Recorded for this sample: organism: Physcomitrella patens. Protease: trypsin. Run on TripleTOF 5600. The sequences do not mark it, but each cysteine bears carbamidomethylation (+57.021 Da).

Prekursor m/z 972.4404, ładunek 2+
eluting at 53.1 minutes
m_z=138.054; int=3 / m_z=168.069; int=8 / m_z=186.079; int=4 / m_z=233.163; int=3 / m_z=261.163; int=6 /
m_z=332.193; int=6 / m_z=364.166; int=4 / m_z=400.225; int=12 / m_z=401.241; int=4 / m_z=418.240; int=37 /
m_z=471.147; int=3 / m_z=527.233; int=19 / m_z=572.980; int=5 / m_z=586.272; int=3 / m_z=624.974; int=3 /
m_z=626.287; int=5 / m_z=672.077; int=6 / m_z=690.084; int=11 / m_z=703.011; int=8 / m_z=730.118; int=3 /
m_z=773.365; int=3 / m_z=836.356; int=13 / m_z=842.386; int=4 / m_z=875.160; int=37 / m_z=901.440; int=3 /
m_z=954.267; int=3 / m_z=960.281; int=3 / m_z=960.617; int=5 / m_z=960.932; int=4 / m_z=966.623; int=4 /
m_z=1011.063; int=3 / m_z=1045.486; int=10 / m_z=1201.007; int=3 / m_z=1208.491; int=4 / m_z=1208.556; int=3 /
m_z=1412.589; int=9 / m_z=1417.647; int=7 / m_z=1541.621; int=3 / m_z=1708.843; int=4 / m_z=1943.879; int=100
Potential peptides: {"FIAAEGM[+15.9949]YSGQFVYCGK": 0.99}
Modifications: oxidation on M7 | Monoisotopic mass: 1942.8594 Da | Intensity explained: 48% | Bonds covered: 11 of 16 | Precursor neutral mass: 1942.866 Da | Residues the ladder does not order: F1-I2, G6-M7, S9-G10, C15-K17
Marked peaks:
233.163 a_2
261.163 b_2
332.193 b_3
364.166 y_3
527.233 y_4
626.287 y_5
773.365 y_6
901.440 y_7
1045.486 y_9
1208.556 y_10
1412.589 y_12
1417.647 b_13
1541.621 y_13
1943.879 precursor